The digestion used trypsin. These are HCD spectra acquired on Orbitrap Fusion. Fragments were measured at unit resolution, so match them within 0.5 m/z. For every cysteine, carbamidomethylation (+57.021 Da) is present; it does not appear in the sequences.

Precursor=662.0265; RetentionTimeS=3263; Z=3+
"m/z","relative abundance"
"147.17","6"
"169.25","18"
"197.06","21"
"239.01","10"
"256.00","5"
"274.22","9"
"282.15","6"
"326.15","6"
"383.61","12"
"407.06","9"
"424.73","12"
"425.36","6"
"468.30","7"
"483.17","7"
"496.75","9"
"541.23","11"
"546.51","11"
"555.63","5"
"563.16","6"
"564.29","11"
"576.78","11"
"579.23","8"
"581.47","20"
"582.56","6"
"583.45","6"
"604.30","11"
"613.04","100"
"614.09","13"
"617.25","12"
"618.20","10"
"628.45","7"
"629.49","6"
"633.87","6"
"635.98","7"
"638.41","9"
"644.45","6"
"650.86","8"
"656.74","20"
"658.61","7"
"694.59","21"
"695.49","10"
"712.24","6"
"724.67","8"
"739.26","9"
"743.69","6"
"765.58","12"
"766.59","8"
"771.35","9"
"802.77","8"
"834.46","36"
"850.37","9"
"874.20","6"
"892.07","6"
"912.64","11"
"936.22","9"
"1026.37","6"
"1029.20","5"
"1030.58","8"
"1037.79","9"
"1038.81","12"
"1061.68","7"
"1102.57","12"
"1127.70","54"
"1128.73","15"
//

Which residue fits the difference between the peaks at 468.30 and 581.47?
The gap equals 113.17 and corresponds to leucine or isoleucine (L/I), which has a residue mass of 113.08.

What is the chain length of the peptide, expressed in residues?
Length: 19 residues.

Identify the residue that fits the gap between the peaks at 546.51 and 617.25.
The interval measures 70.74 and matches alanine (A), residue mass 71.04.

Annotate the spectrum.
147.17 [y1+], 383.61 [b7++], 468.30 [b4+], 546.51 [y5+], 581.47 [b5+], 582.56 [b5+ M+1], 604.30 [b12++], 617.25 [y6+], 694.59 [b6+], 695.49 [b6+ M+1], 765.58 [b7+], 834.46 [y8+], 1037.79 [b10+], 1061.68 [y10+]

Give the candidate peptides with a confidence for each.
VRPDIIATGNIGCATQIGK (0.99)

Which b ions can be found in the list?
b4, b5, b6, b7, b10 and b12.